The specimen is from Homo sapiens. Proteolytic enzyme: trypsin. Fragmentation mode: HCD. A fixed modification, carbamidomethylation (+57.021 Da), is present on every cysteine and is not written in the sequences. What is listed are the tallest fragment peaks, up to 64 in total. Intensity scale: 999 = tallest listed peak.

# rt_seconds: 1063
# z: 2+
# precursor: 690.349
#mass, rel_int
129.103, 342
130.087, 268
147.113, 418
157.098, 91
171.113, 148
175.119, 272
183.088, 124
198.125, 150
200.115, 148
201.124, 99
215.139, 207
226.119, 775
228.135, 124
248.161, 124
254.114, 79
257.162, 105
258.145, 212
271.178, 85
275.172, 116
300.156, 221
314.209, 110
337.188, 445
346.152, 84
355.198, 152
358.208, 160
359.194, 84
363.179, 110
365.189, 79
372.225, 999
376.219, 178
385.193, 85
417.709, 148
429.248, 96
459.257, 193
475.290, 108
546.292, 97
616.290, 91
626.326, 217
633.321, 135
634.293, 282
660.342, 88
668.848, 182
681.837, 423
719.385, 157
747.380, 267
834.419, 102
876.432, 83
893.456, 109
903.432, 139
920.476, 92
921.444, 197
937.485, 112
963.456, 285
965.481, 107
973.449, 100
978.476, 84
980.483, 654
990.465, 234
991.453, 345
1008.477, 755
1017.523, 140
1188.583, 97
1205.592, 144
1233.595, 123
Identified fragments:
* 129.103 = y(1)-18
* 130.087 = y(1)-17
* 147.113 = y(1)
* 198.125 = internal PQ-28
* 200.115 = b(1)
* 201.124 = internal SI
* 226.119 = internal PQ
* 257.162 = y(2)-18
* 258.145 = y(2)-17
* 275.172 = y(2)
* 346.152 = b(2)-17
* 355.198 = y(3)-17
* 363.179 = b(2)
* 365.189 = b(6)-18^2+
* 372.225 = y(3)
* 417.709 = b(7)^2+
* 459.257 = y(4)
* 546.292 = y(5)
* 616.290 = b(5)-18
* 633.321 = y(6)
* 634.293 = b(5)
* 681.837 = p-17^2+
* 719.385 = a(6)
* 747.380 = b(6)
* 834.419 = b(7)
* 893.456 = a(8)
* 903.432 = b(8)-18
* 920.476 = y(9)
* 921.444 = b(8)
* 980.483 = a(9)
* 990.465 = b(9)-18
* 991.453 = b(9)-17
* 1008.477 = b(9)
* 1017.523 = y(10)
* 1205.592 = a(11)
* 1233.595 = b(11)
Likeliest peptide: [Carbamyl]-RYPSSISSSPQK 0.99
Mods: carbamylation on the N-terminus | Calculated monoisotopic mass: 1378.6841 Da | Bonds covered: 10 of 11 | Organism: Homo sapiens | Order not fixed by the main ion series: none